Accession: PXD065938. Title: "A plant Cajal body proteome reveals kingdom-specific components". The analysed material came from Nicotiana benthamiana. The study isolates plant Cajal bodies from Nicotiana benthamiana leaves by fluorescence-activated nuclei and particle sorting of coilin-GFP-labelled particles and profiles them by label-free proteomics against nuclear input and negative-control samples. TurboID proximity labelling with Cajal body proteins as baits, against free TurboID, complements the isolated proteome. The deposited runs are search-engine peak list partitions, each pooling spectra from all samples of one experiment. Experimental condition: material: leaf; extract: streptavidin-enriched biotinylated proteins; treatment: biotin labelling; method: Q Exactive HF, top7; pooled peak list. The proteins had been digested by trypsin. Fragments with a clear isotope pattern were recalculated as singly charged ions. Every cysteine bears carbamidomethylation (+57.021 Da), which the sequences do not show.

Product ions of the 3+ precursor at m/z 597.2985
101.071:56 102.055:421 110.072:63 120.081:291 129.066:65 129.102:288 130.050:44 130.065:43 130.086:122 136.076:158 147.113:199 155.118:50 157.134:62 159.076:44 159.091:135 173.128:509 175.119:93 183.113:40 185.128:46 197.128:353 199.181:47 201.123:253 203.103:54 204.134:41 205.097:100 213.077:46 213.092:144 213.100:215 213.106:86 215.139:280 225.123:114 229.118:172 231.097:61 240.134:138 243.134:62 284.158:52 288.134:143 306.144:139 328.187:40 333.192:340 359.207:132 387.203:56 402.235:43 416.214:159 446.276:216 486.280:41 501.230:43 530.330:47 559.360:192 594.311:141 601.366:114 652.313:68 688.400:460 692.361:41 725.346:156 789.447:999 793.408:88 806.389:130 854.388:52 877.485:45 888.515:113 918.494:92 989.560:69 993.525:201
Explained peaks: 789.447: y6; 688.400: y5; 102.055: a1; 333.192: y2; 129.102: y1-H2O; 215.139: a2; 446.276: y3; 147.113: y1; 559.360: y4; 725.346: b6-H2O; 159.091: imm. W; 130.086: y1-NH3; 225.123: b2-H2O; 918.494: y7; 243.134: b2; 231.097: internal-ET; 101.071: imm. Q; 203.103: internal-ET-CO; 854.388: b7-H2O; 501.230: internal-EKQD
Proposed sequence: ELEKQDEETEILWK [99%]
Mods: none
Calculated monoisotopic mass: 1788.8782 Da
Error: -2.5 ppm
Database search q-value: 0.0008
Protein: Protein TSS isoform X1 (LOC107776855, A0A1S3YJJ8)
Protein positions: 652-665
Neutral mass: 1788.874 Da